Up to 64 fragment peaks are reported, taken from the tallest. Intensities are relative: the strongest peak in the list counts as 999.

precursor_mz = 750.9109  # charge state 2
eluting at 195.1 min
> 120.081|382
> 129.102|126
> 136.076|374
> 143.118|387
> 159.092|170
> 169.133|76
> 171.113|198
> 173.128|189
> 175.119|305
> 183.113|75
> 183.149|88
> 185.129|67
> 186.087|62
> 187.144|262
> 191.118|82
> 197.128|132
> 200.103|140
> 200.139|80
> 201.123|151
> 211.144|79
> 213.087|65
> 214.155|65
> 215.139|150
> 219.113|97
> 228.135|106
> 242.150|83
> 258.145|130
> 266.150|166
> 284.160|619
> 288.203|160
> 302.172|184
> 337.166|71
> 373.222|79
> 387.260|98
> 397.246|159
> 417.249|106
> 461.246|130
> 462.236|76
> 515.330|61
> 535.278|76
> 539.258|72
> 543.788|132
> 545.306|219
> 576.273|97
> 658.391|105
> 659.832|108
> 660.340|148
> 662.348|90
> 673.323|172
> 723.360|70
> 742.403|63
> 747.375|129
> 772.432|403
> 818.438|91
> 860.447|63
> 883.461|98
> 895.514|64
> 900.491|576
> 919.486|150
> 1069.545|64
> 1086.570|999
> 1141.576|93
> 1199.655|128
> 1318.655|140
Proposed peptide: LSTIWQNIQELR
Match confidence: confident, 99%
PTMs: none | Molecular formula: C67H109N19O20 | Monoisotopic mass: 1499.8096 Da | Intensity explained: 56% | Backbone bonds with an ion: 10 of 11 | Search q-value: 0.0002 | Order not shown by the fragments: L1-S2
What each peak is:
immonium W	159.092
a2	173.128
y1	175.119
b2-18	183.113
internal TI-28	187.144
internal TI-18	197.128
internal NI-28	200.139
b2	201.123
internal IQ-28	214.155
internal TI	215.139
internal NI	228.135
internal IQ	242.150
b3-18	284.160
y2	288.203
b3	302.172
b4-18	397.246
y3	417.249
y8-17^2	535.278
y8^2	543.788
y4	545.306
y5	658.391
precursor-17^2	742.403
y6	772.432
y7-17	883.461
y7	900.491
y8-17	1069.545
y8	1086.570
y9	1199.655

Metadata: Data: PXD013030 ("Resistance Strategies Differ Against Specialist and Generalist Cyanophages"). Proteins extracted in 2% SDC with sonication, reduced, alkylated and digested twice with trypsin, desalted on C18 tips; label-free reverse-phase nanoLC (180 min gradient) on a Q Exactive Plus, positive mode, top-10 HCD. Conditions of this sample: organism: Synechococcus; treatment: cyanophage infection. Digestion was done with trypsin. Fragmentation: HCD.